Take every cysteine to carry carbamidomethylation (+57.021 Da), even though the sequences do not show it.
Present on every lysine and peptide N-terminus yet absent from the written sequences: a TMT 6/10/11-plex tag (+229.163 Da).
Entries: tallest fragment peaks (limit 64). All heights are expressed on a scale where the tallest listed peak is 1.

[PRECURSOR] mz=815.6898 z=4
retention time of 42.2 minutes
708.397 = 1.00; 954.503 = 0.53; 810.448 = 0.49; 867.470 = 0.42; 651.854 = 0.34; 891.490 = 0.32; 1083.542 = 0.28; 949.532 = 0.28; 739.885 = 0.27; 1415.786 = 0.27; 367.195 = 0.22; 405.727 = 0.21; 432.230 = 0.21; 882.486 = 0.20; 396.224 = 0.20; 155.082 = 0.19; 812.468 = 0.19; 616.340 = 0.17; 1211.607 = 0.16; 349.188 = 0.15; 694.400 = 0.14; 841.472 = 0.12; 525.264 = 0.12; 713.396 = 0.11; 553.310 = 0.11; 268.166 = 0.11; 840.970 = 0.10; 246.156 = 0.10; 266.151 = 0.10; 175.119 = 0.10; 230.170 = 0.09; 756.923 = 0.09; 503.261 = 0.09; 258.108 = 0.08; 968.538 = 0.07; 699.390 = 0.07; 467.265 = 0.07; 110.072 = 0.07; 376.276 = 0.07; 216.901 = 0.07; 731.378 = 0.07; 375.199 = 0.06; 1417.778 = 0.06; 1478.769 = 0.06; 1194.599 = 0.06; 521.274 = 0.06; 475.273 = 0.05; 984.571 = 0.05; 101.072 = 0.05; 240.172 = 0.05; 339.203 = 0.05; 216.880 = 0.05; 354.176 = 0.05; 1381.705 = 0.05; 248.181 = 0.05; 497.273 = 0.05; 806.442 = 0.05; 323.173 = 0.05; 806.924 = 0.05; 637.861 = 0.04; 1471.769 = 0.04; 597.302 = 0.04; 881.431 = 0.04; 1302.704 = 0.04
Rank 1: SDPAVLHPGQALPPATPGLQESGPPLQEAR (confidence 0.99)
Intensity explained: 85%
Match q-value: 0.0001
Identified fragments: imm(Q) 101.072; imm(H) 110.072; internal PG 155.082; y1 175.119; cleaved tag 230.170; y2 246.156; internal QE 258.108; internal PPA 266.151; internal PAV 268.166; internal PLQ 339.203; internal PGQA 354.176; y3 375.199; internal PGLQ 396.224; y7^2 405.727; b2 432.230; internal PGQAL 467.265; b7^2 475.273; y4 503.261; internal PPATPG 521.274; internal PGLQE 525.264; y11-18^2 597.302; y5 616.340; b11^2 651.854; b5 699.390; b12^2 708.397; y6 713.396; y14-17^2 731.378; y14^2 739.885; b13^2 756.923; y7 810.448; b6 812.468; b15^2 840.970; b15^2 isotope 841.472; y8 867.470; b16-18^2 882.486; b16^2 891.490; b7 949.532; y9 954.503; b18^2 968.538; y10 1083.542; y11 1211.607; b11 1302.704; y13 1381.705; b12 1415.786; y14 1478.769

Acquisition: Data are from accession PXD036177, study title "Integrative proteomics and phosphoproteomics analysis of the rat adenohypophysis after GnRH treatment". The sample is from Rattus norvegicus. The sample: material: adenohypophysis; multiplexed conditions: negative control and GnRH (gonadorelin) treated. The digestion used trypsin. Data were collected with HCD fragmentation on Q Exactive HF.